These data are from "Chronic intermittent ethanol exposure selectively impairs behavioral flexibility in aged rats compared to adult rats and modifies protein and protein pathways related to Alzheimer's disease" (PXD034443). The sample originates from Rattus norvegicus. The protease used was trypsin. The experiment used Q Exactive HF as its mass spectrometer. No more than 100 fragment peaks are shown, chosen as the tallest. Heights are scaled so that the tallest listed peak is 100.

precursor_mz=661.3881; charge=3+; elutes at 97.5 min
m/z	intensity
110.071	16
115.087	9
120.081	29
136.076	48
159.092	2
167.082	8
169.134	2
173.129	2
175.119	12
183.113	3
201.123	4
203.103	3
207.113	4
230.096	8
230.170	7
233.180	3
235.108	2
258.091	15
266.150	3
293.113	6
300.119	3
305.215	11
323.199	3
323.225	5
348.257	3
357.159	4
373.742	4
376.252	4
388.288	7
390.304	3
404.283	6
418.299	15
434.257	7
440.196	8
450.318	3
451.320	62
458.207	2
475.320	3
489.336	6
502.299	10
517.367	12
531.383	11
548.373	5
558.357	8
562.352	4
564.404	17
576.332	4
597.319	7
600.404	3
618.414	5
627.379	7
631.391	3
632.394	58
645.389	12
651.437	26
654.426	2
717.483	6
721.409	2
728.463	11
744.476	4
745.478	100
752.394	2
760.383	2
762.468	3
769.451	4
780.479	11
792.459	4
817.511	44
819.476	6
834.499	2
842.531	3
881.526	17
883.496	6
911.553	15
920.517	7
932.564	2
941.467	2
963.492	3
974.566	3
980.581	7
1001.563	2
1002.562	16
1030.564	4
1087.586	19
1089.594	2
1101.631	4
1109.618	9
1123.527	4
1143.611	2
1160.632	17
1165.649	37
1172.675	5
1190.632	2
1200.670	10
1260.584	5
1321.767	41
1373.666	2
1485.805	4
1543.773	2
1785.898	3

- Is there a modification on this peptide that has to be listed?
  Yes, the peptide is modified: a TMTpro tag on the N-terminus, carbamidomethylation on C6 and a TMTpro tag on K12.

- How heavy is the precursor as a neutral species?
  Using (m/z − 1.00728) × 3, the mass is 1981.142 Da.

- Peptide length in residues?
  12 amino acid residues.

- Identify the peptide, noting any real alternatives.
  [+304.2071]-LVDLPC[+57.0215]VTESLK[+304.2071] (0.99)

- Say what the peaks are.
  305.215: intact tag | 357.159: int. PC[+57.0215]V | 390.304: a1 | 418.299: b1 | 451.320: y1 | 458.207: int. PC[+57.0215]VT | 517.367: b2 | 564.404: y2 | 632.394: b3 | 651.437: y3 | 717.483: a4 | 745.478: b4 | 762.468: y4-H2O | 780.479: y4 | 842.531: b5 | 881.526: y5 | 974.566: a6 | 1002.562: b6 | 1101.631: b7

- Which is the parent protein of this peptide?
  Transcription initiation factor TFIID subunit 7 (Taf7, A0A8I6ABH9), residues 67 to 78.